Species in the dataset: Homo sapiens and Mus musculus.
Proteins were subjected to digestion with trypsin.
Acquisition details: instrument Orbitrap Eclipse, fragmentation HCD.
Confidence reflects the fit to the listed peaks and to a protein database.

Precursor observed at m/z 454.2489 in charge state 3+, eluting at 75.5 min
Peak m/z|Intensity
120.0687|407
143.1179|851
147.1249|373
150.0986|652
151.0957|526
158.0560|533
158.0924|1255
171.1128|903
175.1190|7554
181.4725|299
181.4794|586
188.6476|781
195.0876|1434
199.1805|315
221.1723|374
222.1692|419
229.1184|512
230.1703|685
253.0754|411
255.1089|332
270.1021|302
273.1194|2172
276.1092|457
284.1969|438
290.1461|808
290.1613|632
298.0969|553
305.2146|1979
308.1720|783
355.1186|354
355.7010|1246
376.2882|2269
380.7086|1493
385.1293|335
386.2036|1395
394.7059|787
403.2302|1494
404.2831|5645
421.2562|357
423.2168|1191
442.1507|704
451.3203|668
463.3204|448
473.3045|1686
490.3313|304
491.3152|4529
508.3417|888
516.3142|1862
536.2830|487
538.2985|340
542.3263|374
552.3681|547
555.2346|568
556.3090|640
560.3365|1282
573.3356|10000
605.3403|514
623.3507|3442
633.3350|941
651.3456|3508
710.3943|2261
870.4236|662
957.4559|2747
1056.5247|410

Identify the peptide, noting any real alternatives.
[TMTpro]-VSC[Carbamidomethyl]HGLLDR
Conf.: confident

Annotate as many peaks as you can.
573.34 = y(5), 175.12 = y(1), 404.28 = b(1), 491.32 = b(2), 651.35 = b(3), 623.35 = a(3), 957.46 = y(8), 376.29 = a(1), 710.39 = y(6), 273.12 = y(2)-NH3, 305.21 = tag ion, 516.31 = y(4), 473.30 = b(2)-H2O, 403.23 = y(3), 195.09 = internal HG, 386.20 = y(3)-NH3, 158.09 = y(1)-NH3, 355.70 = y(6)²⁺, 423.22 = b(5)²⁺, 633.34 = b(3)-H2O, 171.11 = internal GL, 143.12 = internal GL-CO, 290.15 = y(2), 394.71 = b(4)²⁺, 308.17 = internal HGL, 442.15 = internal SC[Carbamidomethyl]HG, 870.42 = y(7), 556.31 = y(5)-NH3, 298.10 = internal C[Carbamidomethyl]H, 229.12 = internal LD, 463.32 = a(2), 284.20 = internal GLL, 421.26 = internal HGLL, 355.12 = internal C[Carbamidomethyl]HG, 385.13 = internal SC[Carbamidomethyl]H, 270.10 = internal C[Carbamidomethyl]H-CO

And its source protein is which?
Copine-6 (CPNE6, O95741, Homo sapiens), residues 26 to 34; it is shared, with other genes numbering 1.

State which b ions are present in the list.
b1, b2, b3, b4 and b5.

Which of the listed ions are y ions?
y1, y2, y3, y4, y5, y6, y7 and y8.